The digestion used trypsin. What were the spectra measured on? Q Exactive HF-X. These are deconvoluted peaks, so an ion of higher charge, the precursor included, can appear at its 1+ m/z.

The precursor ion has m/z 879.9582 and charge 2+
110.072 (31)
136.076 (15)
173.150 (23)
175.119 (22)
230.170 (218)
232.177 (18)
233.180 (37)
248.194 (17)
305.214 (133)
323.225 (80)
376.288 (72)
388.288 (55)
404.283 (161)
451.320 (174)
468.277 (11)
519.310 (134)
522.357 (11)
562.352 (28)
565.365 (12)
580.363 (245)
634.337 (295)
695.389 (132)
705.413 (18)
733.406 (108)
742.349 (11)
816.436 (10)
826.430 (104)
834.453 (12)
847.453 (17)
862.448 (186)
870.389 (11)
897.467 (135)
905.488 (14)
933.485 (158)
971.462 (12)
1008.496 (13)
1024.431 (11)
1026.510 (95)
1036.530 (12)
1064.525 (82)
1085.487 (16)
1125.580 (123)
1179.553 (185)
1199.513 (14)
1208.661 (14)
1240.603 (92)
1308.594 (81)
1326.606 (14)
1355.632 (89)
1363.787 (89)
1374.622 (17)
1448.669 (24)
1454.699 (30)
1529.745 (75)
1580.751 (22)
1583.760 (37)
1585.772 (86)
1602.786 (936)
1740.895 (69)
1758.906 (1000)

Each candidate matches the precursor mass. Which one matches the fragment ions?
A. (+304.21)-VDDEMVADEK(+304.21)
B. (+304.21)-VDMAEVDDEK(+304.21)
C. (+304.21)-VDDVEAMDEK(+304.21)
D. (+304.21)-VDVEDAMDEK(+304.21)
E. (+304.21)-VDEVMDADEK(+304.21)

Pick C, (+304.21)-VDDVEAMDEK(+304.21).

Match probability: 99%
Fragment matches: [(1758.906, "precursor"), (634.337, "b3"), (580.363, "y2"), (862.448, "b5"), (1179.553, "b8"), (451.320, "y1"), (404.283, "b1"), (933.485, "b6"), (897.467, "y5"), (519.310, "b2"), (305.214, "cleaved tag"), (695.389, "y3"), (1125.580, "y7"), (733.406, "b4"), (826.430, "y4"), (1026.510, "y6"), (1240.603, "y8"), (1355.632, "y9"), (1064.525, "b7"), (1308.594, "b9"), (376.288, "a1"), (562.352, "y2-18"), (705.413, "a4"), (905.488, "a6"), (1008.496, "y6-18"), (834.453, "a5"), (1036.530, "a7")]